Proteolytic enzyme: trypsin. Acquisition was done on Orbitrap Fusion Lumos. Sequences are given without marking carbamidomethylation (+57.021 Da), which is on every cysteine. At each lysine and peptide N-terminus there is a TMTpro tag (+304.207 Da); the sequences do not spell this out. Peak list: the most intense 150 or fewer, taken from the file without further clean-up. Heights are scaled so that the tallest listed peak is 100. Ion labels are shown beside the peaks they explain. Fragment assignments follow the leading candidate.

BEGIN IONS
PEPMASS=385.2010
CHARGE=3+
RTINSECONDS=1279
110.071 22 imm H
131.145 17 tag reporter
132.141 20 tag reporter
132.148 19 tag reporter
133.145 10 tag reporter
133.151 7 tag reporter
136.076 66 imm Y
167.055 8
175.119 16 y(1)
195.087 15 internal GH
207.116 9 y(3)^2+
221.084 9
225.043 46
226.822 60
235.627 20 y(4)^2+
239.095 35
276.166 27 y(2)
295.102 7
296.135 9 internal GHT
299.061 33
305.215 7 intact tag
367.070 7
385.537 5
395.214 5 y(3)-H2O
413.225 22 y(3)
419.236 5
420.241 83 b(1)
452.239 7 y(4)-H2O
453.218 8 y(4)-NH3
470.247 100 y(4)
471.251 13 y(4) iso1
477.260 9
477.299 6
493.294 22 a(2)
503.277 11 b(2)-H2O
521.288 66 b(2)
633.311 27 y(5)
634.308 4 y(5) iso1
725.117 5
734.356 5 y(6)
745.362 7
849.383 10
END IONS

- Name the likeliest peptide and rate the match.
  DTYGHTR
Probability: 99%

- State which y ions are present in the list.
  y1, y2, y3, y4, y5 and y6.

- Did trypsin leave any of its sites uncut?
  Zero.

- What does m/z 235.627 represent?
  What appears at m/z 235.627 is y(4)^2+, namely the last 4 residues (GHTR), charge 2+.

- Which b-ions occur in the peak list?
  b1 and b2.